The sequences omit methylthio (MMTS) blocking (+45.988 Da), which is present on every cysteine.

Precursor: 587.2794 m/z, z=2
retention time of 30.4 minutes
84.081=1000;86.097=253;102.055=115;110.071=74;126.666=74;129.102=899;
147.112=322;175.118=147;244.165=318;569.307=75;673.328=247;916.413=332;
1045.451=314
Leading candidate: KENETAYYR
How sure: 99%
Modified residues: none
Chemical formula: C51H76N14O18
Theoretical neutral mass: 1172.5462 Da
Precursor mass error: -1.7 ppm
Intensity explained: 52%
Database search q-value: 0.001
Protein: Putative uncharacterized protein YHR045W (YHR045W, P38775)
Location: 51-59
Protein's organism: Saccharomyces cerevisiae
Stretches of unproven order: N3-A6
What each peak is: y1 = 175.118 | y7 = 916.413 | y8 = 1045.451 | b6 = 673.328 | immonium K-NH3 = 84.081 | immonium E = 102.055

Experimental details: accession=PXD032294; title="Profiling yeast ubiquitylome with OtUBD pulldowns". Origin (species): Saccharomyces cerevisiae. Experimental condition: material: whole cell lysate, affinity pulldown eluate; medium: YPD; time: mid-exponential phase. Digestion: trypsin. Note that the instrument was Q Exactive.